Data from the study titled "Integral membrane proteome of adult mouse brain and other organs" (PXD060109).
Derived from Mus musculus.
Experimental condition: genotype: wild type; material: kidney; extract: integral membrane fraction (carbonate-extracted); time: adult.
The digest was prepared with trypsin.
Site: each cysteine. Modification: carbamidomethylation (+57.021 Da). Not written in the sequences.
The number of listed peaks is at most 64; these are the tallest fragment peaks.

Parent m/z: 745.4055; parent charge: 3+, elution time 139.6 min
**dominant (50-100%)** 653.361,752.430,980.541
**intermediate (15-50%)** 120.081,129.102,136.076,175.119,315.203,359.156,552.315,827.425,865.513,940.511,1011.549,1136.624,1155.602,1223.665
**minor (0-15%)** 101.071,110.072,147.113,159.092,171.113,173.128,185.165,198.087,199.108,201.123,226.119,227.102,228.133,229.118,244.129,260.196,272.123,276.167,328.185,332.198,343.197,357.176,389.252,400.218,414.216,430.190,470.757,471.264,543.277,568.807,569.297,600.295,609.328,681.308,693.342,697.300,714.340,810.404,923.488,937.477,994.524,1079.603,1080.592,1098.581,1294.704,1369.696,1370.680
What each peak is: 175.12 is y1, 276.17 is y2, 389.25 is y3, 552.32 is y4, 653.36 is y5, 752.43 is y6, 865.51 is y7, 980.54 is y8, 1079.60 is y9, 1136.62 is y10, 1223.67 is y11, 1294.70 is y12, 244.13 is b2, 343.20 is b3, 600.30 is b5, 714.34 is b6, 827.43 is b7, 414.22 is b7^2, 940.51 is b8, 470.76 is b8^2, 1011.55 is b9, 1098.58 is b10, 1155.60 is b11, 1369.70 is b13, 923.49 is b17^2, 226.12 is b2-18, 227.10 is b2-17, 810.40 is b7-17, 994.52 is b9-17, 569.30 is b11-18^2, 315.20 is a3, 173.13 is internal VT-28, 201.12 is internal VT, 228.13 is internal VQ, 229.12 is internal DL, 272.12 is internal GVD, 328.19 is internal VDL, 357.18 is internal VQE, 359.16 is internal SGVD, 101.07 is imm(Q), 136.08 is imm(Y)
Candidate: DKVQENLLASGVDLVTYITR
Est. probability: 98%
Formula: C98H164N26O33
Precursor error: -0.3 ppm
Cleavages seen: 17 of 19
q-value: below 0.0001
Precursor neutral mass: 2233.195 Da